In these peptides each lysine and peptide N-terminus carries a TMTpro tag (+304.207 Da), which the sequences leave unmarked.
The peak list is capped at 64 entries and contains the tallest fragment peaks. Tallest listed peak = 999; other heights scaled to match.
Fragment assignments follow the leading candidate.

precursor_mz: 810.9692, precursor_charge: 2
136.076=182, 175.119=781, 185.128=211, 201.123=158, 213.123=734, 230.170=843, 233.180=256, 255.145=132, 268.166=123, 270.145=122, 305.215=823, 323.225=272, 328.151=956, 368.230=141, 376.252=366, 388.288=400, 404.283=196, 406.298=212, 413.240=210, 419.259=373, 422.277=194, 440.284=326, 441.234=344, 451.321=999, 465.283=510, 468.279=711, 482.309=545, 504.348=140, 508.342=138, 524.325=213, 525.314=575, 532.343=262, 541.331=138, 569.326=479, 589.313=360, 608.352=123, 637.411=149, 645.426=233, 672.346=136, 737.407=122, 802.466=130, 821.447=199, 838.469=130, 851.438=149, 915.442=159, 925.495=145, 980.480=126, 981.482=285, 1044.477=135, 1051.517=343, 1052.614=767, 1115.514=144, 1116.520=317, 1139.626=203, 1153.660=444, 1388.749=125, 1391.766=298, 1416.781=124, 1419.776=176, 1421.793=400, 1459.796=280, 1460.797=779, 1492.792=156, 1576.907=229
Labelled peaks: 175.12: y1+; 482.31: y4+; 1052.61: y10+; 1153.66: y11+; 468.28: b1+; 569.33: b2+; 838.47: b5+; 925.50: b6+; 1139.63: b8+; 368.23: y3-NH3+; 465.28: y4-NH3+; 440.28: a1+; 541.33: a2+; 270.15: int. TPA; 136.08: Imm-Y; 305.22: whole tag
Rank 1: YTPATSITPPIR
Probability: 99%
Molecular formula: C68[13C]7H122N16[15N]2O21
Calculated mass: 1619.9207 Da
Precursor error: +1.9 ppm
Intensity explained: 32%
Cleavages seen: 6 of 11
Protein's organism: Mus musculus
Observed mass: 1619.924 Da
Cleavage: one end was not made by the enzyme
Residues whose order the peaks leave open: P3-T5, I7-T8, P9-I11

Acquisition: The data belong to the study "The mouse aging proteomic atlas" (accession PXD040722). The biological source of the sample is Mus musculus. Experimental condition: strain: C57BL/6J; genotype: wild type; mixed in run: ages 6, 15, 24 and 30 months. Digestion protease: trypsin. Run on Orbitrap Fusion Lumos.